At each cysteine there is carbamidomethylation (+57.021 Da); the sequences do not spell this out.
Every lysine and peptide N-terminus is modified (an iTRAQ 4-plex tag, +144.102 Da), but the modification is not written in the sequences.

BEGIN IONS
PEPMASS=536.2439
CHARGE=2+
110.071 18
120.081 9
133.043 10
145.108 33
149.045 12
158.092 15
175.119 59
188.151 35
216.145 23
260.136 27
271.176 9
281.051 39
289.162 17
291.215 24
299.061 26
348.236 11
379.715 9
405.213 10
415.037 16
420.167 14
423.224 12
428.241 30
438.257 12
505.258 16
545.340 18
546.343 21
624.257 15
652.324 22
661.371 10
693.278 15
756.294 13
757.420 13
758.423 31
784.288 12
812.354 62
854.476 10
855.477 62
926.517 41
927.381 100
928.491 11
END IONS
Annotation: 175.119 y1, 505.258 y4, 652.324 y5, 812.354 y6, 260.136 b1, 420.167 b2, 624.257 b4, 784.288 b5, 158.092 y1-NH3, 271.176 y2-NH3, 756.294 a5, 120.081 imm(F), 133.043 imm(C(cam)), 145.108 cleaved tag
Likeliest peptide: DCFGCLR
Certainty: almost certain
Modified residues: only the fixed ones
Molecular formula: C41[13C]3H70N13[15N]O13S2
Cleavages seen: 6 of 6
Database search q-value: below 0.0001
From protein: Barrier-to-autointegration factor (Banf1, O54962)
Taxon: Mus musculus
Neutral mass: 1070.473 Da
Order not fixed by the main ion series: none

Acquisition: Sample organism: Mus musculus. Conditions of this sample: material: sperm; itraq mix: Cmtm4 knockout and wild type. Proteins were proteolysed with trypsin. The mass spectrometer was Q Exactive.